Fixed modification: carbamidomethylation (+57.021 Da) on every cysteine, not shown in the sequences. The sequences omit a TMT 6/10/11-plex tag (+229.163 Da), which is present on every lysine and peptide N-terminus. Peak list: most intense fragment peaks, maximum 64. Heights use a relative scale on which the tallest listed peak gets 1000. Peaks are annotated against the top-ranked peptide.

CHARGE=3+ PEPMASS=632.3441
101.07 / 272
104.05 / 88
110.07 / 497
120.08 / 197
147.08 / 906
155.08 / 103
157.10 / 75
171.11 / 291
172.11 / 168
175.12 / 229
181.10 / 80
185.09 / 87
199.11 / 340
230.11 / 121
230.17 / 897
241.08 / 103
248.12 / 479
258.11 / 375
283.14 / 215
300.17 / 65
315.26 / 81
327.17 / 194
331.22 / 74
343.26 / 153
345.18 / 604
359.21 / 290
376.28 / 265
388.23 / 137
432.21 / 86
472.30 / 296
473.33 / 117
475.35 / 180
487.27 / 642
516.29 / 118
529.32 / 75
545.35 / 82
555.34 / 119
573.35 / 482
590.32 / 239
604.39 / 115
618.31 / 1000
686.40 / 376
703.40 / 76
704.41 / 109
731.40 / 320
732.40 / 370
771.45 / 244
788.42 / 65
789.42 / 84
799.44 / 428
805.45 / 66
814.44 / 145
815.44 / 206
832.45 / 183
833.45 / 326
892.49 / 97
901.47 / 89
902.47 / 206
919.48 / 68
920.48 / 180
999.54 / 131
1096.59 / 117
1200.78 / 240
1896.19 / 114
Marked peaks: 175.12 (y1) | 388.23 (y4) | 516.29 (y5) | 686.40 (y7) | 999.54 (y10) | 1096.59 (y11) | 343.26 (b1) | 472.30 (b2) | 573.35 (b3) | 799.44 (b5) | 300.17 (y3-NH3) | 555.34 (b3-H2O) | 315.26 (a1) | 545.35 (a3) | 771.45 (a5) | 101.07 (imm. Q) | 230.17 (tag ion)
Sequence: LETPEPGQQGLQAAAR
Confidence: 0.99
Lower-ranked matches: none
Modifications: only the fixed ones
Calculated monoisotopic mass: 1894.0111 Da
Share of listed intensity explained: 28%
Bonds covered: 9 of 15
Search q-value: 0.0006
Species: Homo sapiens
Observed mass: 1894.010 Da

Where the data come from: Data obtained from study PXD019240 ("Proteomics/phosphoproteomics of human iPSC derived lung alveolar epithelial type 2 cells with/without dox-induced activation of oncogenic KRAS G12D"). Sampled organism(s): Homo sapiens. Conditions of this sample: strain: iPSC line with NKX2-1 GFP and SFTPC tdTomato reporters; material: iPSC-derived alveolar epithelial type 2 cells; genotype: doxycycline-inducible KRAS G12D in AAVS1; extract: whole proteome; tmt mix: doxycycline vs vehicle. Digestion was done with trypsin. Instrument used: Q Exactive HF-X. The software merged each recognised isotope cluster into one peak at charge 1.